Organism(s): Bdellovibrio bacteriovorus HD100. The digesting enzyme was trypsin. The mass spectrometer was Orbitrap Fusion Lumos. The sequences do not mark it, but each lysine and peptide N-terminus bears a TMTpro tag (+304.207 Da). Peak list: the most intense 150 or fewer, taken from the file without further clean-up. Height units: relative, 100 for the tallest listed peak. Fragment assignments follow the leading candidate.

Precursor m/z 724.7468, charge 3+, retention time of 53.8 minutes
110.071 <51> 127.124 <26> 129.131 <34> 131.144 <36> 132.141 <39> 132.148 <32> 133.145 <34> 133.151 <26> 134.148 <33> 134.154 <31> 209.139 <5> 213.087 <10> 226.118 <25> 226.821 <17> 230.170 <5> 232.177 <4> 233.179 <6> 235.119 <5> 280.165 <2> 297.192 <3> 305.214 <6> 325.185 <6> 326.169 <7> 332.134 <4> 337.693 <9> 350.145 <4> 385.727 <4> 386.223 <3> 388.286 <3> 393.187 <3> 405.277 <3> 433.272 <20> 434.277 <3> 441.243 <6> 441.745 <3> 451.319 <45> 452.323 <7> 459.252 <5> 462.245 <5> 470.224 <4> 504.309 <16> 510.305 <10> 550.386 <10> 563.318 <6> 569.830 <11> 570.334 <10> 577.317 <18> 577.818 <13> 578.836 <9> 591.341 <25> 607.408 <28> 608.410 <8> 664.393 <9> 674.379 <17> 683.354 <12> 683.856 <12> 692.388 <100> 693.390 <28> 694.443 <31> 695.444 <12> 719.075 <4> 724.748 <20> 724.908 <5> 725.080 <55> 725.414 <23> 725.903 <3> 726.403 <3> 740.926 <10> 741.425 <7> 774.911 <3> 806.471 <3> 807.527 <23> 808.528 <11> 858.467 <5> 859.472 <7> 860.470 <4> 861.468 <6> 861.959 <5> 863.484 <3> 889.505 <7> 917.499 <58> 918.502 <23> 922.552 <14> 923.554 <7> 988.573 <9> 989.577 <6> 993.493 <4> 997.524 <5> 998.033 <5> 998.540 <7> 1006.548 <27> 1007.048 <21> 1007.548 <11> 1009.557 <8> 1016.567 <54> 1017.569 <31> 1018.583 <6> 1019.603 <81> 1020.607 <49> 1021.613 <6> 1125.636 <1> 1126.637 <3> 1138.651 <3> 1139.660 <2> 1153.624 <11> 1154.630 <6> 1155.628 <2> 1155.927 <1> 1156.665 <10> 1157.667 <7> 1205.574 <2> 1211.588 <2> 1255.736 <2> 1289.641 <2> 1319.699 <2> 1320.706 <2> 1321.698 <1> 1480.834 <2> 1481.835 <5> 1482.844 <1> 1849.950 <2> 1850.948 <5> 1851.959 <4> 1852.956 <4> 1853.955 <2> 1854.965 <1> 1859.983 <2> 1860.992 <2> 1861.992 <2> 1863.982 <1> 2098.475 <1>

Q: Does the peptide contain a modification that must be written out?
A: No.

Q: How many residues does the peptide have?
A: 15 amino acid residues.

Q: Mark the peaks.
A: 451.319 is y1 +K | 550.386 is y2 +V | 607.408 is y3 +G | 694.443 is y4 +S | 807.527 is y5 +L | 922.552 is y6 +D | 1019.603 is y7 +P | 510.305 is y7(2+) | 1156.665 is y8 +H | 578.836 is y8(2+) | 1255.736 is y9 +V | 1480.834 is y11 +PQ | 740.926 is y11(2+) | 433.272 is b1 +Q | 504.309 is b2 +A | 591.341 is b3 +S | 692.388 is b4 +T | 917.499 is b6 +PQ | 1016.567 is b7 +V | 1153.624 is b8 +H | 577.317 is b8(2+) | 683.354 is b10(2+) +PD | 1138.651 is y8-18 | 569.830 is y8-18(2+) | 674.379 is b4-18 | 405.277 is a1 | 664.393 is a4 | 889.505 is a6 | 988.573 is a7 | 1125.636 is a8 | 719.075 is p-17(3+) | 724.748 is p(3+) | 213.087 is internal PD | 226.118 is internal PQ | 235.119 is internal HP | 325.185 is internal PQV | 326.169 is internal PDL | 350.145 is internal HPD | 462.245 is internal PQVH | 470.224 is internal PDLSG | 110.071 is immonium H | 305.214 is cleaved tag | 127.124 is tag reporter | 129.131 is tag reporter | 131.144 is tag reporter | 132.141 is tag reporter | 132.148 is tag reporter | 133.145 is tag reporter | 133.151 is tag reporter | 134.148 is tag reporter | 134.154 is tag reporter | 434.277 is b1 iso1 | 452.323 is y1 iso1 | 570.334 is y8-18(2+) iso1 | 577.818 is b8(2+) iso1 | 608.410 is y3 iso1 | 683.856 is b10(2+) iso1 | 693.390 is b4 iso1 | 695.444 is y4 iso1 | 741.425 is y11(2+) iso1 | 808.528 is y5 iso1 | 918.502 is b6 iso1 | 923.554 is y6 iso1 | 989.577 is a7 iso1 | 1017.569 is b7 iso1 | 1020.607 is y7 iso1 | 1021.613 is y7 iso2 | 1139.660 is y8-18 iso1 | 1154.630 is b8 iso1 | 1155.628 is b8 iso2 | 1157.667 is y8 iso1

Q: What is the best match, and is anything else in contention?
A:
- QASTPQVHPDLSGVK | 0.99